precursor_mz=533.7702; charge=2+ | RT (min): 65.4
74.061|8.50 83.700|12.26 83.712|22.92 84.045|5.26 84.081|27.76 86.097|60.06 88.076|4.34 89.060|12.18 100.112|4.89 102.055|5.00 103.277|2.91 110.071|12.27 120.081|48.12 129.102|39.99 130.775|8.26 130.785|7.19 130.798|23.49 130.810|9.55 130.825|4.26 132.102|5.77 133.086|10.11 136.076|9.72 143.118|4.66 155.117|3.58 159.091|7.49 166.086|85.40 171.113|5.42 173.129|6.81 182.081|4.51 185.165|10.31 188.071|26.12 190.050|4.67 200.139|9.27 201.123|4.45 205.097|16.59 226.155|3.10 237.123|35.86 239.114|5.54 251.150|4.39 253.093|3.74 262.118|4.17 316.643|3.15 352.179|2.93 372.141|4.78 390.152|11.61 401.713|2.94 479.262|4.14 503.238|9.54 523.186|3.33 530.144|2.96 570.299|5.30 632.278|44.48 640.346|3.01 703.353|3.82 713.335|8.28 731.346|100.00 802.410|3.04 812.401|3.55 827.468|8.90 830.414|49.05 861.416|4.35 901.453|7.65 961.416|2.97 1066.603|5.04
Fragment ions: {"84.05": "immonium E-H2O", "86.10": "immonium L/I", "102.06": "immonium E", "110.07": "immonium H", "120.08": "immonium F", "143.12": "int. VA-CO", "166.09": "y1", "171.11": "int. VA", "237.12": "y2", "251.15": "int. HL", "253.09": "b2", "316.64": "b5++", "372.14": "b3-H2O", "390.15": "b3", "479.26": "int. HLEV", "503.24": "b4", "632.28": "b5", "703.35": "a6", "713.34": "b6-H2O", "731.35": "b6", "812.40": "b7-H2O", "830.41": "b7", "901.45": "b8"}
Peptide matches:
* DHHLEVVAF (prob. 99%)
Formula: C49H71N13O14 | Calculated monoisotopic mass: 1065.5243 Da | Error: +1.4 ppm | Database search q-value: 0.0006 | Protein match: Constitutive coactivator of PPAR-gamma-like protein 2 (FAM120C, Q9NX05) | Location: 240-248 | Protein's organism: Homo sapiens

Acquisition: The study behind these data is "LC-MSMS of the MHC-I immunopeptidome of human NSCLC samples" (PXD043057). The biological source of the sample is Homo sapiens. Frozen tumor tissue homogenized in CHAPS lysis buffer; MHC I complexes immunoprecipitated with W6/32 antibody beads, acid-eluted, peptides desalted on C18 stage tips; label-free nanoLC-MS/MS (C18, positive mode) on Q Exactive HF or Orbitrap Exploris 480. Conditions of this sample: material: lung tumor tissue; clinical group: non-small cell lung carcinoma; extract: MHC class I immunoprecipitation (W6/32), eluted peptides. Digestion enzyme: none used.